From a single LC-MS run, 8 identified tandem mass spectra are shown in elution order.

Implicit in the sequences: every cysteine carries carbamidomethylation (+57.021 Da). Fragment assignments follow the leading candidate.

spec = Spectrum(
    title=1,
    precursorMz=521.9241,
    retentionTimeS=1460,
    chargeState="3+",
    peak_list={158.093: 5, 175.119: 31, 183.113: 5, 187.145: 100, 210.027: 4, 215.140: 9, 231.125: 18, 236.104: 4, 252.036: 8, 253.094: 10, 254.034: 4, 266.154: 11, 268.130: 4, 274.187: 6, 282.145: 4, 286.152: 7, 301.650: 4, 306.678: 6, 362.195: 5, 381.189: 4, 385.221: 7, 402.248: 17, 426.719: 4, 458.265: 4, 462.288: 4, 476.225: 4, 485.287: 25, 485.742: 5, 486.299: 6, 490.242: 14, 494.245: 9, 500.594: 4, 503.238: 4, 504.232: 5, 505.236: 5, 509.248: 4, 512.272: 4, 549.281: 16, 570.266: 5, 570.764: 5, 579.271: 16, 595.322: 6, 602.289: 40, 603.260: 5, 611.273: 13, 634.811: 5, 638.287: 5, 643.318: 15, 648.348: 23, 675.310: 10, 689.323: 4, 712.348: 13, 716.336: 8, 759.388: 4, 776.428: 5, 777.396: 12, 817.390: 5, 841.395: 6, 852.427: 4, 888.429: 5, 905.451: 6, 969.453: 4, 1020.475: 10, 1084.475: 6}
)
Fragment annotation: 158.093 is y(1)-NH3, 175.119 is y(1), 187.145 is a(2), 215.140 is b(2), 253.094 is HD internal, 274.187 is y(2), 362.195 is b(6) 2+, 381.189 is KHD internal, 385.221 is y(3)-NH3, 402.248 is y(3), 426.719 is b(7) 2+, 462.288 is b(4)-H2O, 476.225 is y(7)-H2O 2+, 485.287 is y(4)-CH4SO, 500.594 is p-CH4SO 3+, 509.248 is KHDQ internal, 549.281 is y(4), 579.271 is y(9)-CH4SO 2+, 595.322 is b(5), 611.273 is y(9) 2+, 648.348 is y(5)-CH4SO, 712.348 is y(5), 777.396 is y(6)-CH4SO, 841.395 is y(6), 852.427 is b(7), 905.451 is y(7)-CH4SO, 969.453 is y(7), 1020.475 is y(8)-CH4SO, 1084.475 is y(8)
Rank 1: TIKHDQEYM[Oxidation]QVR [99%]
Calculated mass: 1562.7511 Da
Order not shown by the fragments: T1-I2

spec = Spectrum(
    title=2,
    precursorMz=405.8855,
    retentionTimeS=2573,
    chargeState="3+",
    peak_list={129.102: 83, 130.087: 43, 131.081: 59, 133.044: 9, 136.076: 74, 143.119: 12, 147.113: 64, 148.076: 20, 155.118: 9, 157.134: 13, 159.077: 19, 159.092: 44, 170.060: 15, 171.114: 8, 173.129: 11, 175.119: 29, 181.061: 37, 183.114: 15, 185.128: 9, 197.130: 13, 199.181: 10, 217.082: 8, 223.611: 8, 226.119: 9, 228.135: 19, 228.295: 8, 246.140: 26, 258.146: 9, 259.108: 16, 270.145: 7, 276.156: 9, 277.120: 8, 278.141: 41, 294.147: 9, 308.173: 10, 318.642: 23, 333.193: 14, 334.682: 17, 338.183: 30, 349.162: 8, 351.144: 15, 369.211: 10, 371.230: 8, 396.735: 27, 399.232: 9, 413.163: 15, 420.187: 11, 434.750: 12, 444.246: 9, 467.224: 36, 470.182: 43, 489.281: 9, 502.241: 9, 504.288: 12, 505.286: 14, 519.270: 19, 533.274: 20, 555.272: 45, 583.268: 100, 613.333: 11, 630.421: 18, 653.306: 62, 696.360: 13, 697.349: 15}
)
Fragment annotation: 129.102 is y(1)-H2O, 130.087 is y(1)-NH3, 147.113 is y(1), 258.146 is y(2)-H2O, 276.156 is y(2), 399.232 is y(7) 2+, 434.750 is y(8) 2+, 613.333 is y(5)
Rank 1: M[Oxidation]TVAALHVTEK [90%]
Calculated mass: 1214.6329 Da
Order not shown by the fragments: M1-V3, A5-L6, H7-T9

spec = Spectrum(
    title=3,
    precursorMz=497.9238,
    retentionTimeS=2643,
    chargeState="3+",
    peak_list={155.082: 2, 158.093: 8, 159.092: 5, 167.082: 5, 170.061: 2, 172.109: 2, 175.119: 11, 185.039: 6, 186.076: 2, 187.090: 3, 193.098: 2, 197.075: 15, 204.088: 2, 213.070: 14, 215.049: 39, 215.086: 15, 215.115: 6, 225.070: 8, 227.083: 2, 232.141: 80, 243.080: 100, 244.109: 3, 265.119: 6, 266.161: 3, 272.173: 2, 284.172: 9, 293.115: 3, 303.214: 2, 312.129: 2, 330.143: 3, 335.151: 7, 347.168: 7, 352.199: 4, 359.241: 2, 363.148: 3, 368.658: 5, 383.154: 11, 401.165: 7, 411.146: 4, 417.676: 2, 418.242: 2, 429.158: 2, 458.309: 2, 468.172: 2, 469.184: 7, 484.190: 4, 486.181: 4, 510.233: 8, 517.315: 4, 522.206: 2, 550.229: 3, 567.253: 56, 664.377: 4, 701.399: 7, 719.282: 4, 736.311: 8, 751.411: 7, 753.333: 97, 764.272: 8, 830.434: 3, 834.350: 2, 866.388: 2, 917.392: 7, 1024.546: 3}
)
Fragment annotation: 155.082 is b(2), 303.214 is y(2), 418.242 is y(3), 517.315 is y(4), 664.377 is y(5), 751.411 is y(6), 1024.546 is y(9)
Rank 1: GPNAQSSVSFVDRK [90%]
Calculated mass: 1490.7478 Da
Order not shown by the fragments: G1-P2, N3-Q5, S6-V8, R13-K14

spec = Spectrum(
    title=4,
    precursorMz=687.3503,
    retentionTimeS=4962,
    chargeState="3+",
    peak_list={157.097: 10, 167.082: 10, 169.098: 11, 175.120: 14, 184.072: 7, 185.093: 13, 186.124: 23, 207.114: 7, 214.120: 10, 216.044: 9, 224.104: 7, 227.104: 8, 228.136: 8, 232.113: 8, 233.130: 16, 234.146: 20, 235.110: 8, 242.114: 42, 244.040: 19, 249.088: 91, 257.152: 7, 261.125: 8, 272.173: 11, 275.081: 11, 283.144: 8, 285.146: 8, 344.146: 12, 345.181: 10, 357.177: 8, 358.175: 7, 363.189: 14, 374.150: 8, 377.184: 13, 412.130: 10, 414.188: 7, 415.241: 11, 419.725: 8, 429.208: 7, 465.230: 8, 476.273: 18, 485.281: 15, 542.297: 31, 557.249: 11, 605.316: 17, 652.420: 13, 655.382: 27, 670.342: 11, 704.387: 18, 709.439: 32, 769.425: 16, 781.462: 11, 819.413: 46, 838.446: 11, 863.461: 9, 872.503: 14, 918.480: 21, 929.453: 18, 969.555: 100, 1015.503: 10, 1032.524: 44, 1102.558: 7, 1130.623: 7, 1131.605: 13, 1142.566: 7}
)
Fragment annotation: 169.098 is b(2)-NH3, 186.124 is b(2), 234.146 is y(2), 344.146 is DVE internal, 345.181 is y(3)-H2O, 357.177 is GDAL internal, 358.175 is b(4), 363.189 is y(3), 374.150 is NCV internal, 429.208 is b(5), 465.230 is b(9) 2+, 476.273 is y(4), 542.297 is b(6), 605.316 is y(5), 655.382 is b(7), 704.387 is y(6), 769.425 is b(8), 819.413 is y(7), 918.480 is y(8), 929.453 is b(9), 1015.503 is y(9)-NH3, 1032.524 is y(9), 1131.605 is y(10), 1142.566 is b(11)
Rank 1: GKGDALINCVNVDVEIESK [99%]
Calculated mass: 2059.0256 Da
Order not shown by the fragments: G1-K2, G3-D4, S18-K19

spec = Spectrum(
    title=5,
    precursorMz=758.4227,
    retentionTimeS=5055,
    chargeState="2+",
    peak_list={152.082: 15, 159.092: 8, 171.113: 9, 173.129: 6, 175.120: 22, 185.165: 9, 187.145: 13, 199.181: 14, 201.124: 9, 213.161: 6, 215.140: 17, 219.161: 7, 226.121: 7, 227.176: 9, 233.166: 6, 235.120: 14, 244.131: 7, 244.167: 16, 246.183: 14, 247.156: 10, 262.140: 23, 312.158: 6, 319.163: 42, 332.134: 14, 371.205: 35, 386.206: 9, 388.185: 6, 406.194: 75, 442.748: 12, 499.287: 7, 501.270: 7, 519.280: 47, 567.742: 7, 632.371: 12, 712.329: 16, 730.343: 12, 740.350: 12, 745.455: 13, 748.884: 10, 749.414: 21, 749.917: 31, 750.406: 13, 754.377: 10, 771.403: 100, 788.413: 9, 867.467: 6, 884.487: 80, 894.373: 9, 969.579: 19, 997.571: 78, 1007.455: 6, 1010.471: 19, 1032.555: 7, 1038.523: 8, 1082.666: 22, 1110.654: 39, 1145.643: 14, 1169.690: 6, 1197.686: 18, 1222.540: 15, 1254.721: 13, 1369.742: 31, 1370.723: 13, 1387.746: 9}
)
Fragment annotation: 173.129 is LS-CO internal, 187.145 is IT-CO internal, 199.181 is II-CO internal, 201.124 is LS internal, 215.140 is IT internal, 227.176 is II internal, 244.131 is y(2)-H2O, 262.140 is y(2), 319.163 is y(3), 371.205 is b(3), 386.206 is b(7) 2+, 388.185 is y(4)-H2O, 406.194 is y(4), 442.748 is b(8) 2+, 499.287 is b(9) 2+, 501.270 is y(5)-H2O, 519.280 is y(5), 632.371 is y(6), 745.455 is y(7), 749.414 is p-H2O 2+, 749.917 is p-NH3 2+, 754.377 is b(7)-NH3, 771.403 is b(7), 867.467 is b(8)-NH3, 884.487 is b(8), 969.579 is a(9), 997.571 is b(9), 1032.555 is y(10), 1082.666 is a(10), 1110.654 is b(10), 1145.643 is y(11), 1169.690 is a(11), 1197.686 is b(11), 1254.721 is b(12), 1369.742 is b(13)
Rank 1: RVDITADIILSGDK [99%]
Calculated mass: 1514.8304 Da
Order not shown by the fragments: R1-D3, T5-D7

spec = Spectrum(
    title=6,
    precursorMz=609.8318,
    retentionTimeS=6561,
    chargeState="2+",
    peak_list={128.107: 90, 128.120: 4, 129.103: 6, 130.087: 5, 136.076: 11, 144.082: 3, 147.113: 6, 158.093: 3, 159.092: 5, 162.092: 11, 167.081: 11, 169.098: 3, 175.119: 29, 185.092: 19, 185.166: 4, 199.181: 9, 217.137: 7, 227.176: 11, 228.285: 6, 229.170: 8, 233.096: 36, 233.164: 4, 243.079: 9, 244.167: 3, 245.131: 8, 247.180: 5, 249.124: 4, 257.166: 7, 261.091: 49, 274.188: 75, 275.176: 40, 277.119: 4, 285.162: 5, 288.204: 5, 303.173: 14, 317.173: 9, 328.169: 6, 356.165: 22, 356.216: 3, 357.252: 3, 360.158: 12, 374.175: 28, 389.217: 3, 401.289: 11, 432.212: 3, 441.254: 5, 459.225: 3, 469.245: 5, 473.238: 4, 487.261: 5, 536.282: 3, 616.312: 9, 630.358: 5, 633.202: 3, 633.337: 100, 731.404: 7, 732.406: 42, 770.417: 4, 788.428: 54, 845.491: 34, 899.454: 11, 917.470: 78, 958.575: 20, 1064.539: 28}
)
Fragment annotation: 158.093 is y(1)-NH3, 175.119 is y(1), 199.181 is LL-CO internal, 217.137 is ML-CO internal, 227.176 is LL internal, 233.096 is a(2), 243.079 is b(2)-H2O, 245.131 is ML internal, 261.091 is b(2), 274.188 is y(2), 317.173 is y(5) 2+, 356.165 is b(3)-H2O, 360.158 is PFD internal, 374.175 is b(3), 389.217 is y(3), 459.225 is VPFD internal, 469.245 is b(4)-H2O, 487.261 is b(4), 536.282 is y(4), 616.312 is y(5)-NH3, 633.337 is y(5), 732.406 is y(6), 845.491 is y(7), 958.575 is y(8)
Rank 1: EMLLVPFDVR [99%]
Calculated mass: 1217.6478 Da
Order not shown by the fragments: E1-M2

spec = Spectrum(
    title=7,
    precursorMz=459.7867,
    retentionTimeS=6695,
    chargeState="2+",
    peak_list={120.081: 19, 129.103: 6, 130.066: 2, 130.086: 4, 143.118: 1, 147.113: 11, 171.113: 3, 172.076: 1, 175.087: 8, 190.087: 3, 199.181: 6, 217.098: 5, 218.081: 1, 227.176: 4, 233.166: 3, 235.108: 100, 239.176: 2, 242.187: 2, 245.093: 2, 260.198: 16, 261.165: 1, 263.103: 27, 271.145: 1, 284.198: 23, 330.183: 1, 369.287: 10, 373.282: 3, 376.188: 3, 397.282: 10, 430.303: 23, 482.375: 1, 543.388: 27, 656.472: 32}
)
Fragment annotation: 120.081 is F immonium, 129.103 is y(1)-H2O, 130.086 is y(1)-NH3, 143.118 is IG-CO internal, 147.113 is y(1), 171.113 is IG internal, 199.181 is LI-CO internal, 227.176 is LI internal, 235.108 is a(2), 242.187 is y(2)-H2O, 245.093 is b(2)-H2O, 260.198 is y(2), 263.103 is b(2), 284.198 is LIG internal, 373.282 is y(3), 376.188 is b(3), 397.282 is LIGL internal, 430.303 is y(4), 543.388 is y(5), 656.472 is y(6)
Rank 1: DFLIGLLK [98%]
Calculated mass: 917.5586 Da
Order not shown by the fragments: D1-F2

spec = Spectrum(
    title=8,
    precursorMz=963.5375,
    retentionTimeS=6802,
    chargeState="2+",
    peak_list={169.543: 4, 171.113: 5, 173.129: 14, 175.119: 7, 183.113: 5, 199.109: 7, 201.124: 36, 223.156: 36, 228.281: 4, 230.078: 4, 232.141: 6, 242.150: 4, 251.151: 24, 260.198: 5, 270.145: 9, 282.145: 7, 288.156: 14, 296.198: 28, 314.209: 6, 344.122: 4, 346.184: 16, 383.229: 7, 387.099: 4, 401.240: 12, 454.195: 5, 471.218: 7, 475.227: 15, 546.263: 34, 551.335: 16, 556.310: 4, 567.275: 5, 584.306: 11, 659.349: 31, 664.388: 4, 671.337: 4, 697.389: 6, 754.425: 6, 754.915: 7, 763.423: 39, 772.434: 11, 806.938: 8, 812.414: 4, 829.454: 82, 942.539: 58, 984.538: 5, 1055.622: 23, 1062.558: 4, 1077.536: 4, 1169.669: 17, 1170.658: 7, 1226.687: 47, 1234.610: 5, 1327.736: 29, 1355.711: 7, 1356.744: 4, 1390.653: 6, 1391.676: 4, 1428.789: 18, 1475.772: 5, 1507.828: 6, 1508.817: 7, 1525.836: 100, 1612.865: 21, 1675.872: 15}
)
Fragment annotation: 171.113 is LG internal, 173.129 is a(2), 175.119 is y(1), 183.113 is b(2)-H2O, 199.109 is PT internal, 201.124 is b(2), 232.141 is y(2), 270.145 is SLS-H2O internal, 288.156 is SLS internal, 296.198 is b(3)-H2O, 314.209 is b(3), 346.184 is y(3), 383.229 is b(4)-H2O, 401.240 is b(4), 471.218 is PTTGN internal, 475.227 is y(4), 546.263 is y(5), 584.306 is PTTGNL internal, 659.349 is y(6), 754.425 is y(7)-H2O, 754.915 is y(15)-NH3 2+, 763.423 is y(15) 2+, 772.434 is y(7), 806.938 is y(16) 2+, 829.454 is y(8), 942.539 is y(9), 984.538 is b(10), 1055.622 is y(10), 1169.669 is y(11), 1226.687 is y(12), 1327.736 is y(13), 1428.789 is y(14), 1507.828 is y(15)-H2O, 1508.817 is y(15)-NH3, 1525.836 is y(15), 1612.865 is y(16)
Rank 1: ISLSPTTGNLLGLLAENGR [99%]
Calculated mass: 1925.0582 Da
Order not shown by the fragments: I1-S2

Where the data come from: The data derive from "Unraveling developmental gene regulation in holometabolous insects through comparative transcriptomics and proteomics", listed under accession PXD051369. Source organism: Bombyx mori. Proteins were digested with trypsin. Fragmentation by HCD; spectra measured on Orbitrap Exploris 480.